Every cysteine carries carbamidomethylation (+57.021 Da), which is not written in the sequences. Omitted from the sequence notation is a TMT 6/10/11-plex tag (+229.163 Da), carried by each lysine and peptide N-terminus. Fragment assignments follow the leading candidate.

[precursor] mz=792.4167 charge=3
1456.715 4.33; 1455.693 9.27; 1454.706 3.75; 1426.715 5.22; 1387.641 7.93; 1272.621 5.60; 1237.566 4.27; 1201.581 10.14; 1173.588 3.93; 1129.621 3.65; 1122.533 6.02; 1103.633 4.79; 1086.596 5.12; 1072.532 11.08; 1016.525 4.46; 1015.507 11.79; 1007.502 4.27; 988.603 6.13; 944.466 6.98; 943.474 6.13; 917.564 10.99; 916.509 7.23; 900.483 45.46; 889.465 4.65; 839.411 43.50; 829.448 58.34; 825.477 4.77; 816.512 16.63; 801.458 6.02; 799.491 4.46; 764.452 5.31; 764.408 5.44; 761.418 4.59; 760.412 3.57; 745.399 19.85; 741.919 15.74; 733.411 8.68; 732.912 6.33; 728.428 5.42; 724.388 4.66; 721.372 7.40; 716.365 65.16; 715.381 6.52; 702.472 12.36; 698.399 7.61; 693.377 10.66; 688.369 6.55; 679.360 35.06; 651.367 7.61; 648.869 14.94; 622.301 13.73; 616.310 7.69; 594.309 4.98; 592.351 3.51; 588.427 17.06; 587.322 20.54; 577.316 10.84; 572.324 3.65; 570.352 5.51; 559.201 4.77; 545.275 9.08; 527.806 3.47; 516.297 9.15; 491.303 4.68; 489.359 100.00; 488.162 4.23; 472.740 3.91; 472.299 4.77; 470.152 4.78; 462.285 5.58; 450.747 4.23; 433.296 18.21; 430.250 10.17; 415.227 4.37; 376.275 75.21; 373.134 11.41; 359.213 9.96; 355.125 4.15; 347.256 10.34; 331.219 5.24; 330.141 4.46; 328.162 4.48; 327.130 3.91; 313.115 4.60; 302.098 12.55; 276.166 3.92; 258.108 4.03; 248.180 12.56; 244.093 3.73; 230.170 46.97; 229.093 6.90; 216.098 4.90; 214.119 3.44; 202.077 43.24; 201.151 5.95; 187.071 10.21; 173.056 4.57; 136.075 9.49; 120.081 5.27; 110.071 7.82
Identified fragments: 376.275 y1 | 489.359 y2 | 588.427 y3 | 702.472 y4 | 816.512 y5 | 917.564 y6 | 988.603 y7 | 1103.633 y8 | 359.213 b1 | 472.299 b2 | 587.322 b3 | 716.365 b4 | 829.448 b5 | 900.483 b6 | 1015.507 b7 | 1072.532 b8 | 1201.581 b9 | 1272.621 b10 | 1387.641 b11 | 799.491 y5-NH3 | 1086.596 y8-NH3 | 943.474 y16-H2O²⁺ | 331.219 a1 | 688.369 a4 | 801.458 a5 | 1173.588 a9 | 173.056 internal-N[Deamidated]G | 187.071 internal-AN[Deamidated] | 214.119 internal-NV | 216.098 internal-TN | 229.093 internal-NN | 244.093 internal-AN[Deamidated]G | 258.108 internal-GEA | 302.098 internal-N[Deamidated]GE | 328.162 internal-NNV | 330.141 internal-TNN | 373.134 internal-AN[Deamidated]GE | 230.170 tag ion
Ranked matches:
#1 EIDEIAN[Deamidated]GEADATNNVLK (confidence 0.99)
Modifications: deamidation on N7; Chemical formula: C95[13C]8H169N23[15N]2O38; Explained intensity: 55%; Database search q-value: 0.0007; Order not fixed by the main ion series: none

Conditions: Biological source: Chryseobacterium sp. P567. Conditions of this sample: strain: WX1; material: cells; time: 24 h; medium: doxycycline degradation medium. Digestion was done with trypsin. Fragment spectra were generated by HCD and measured on Orbitrap Exploris 480.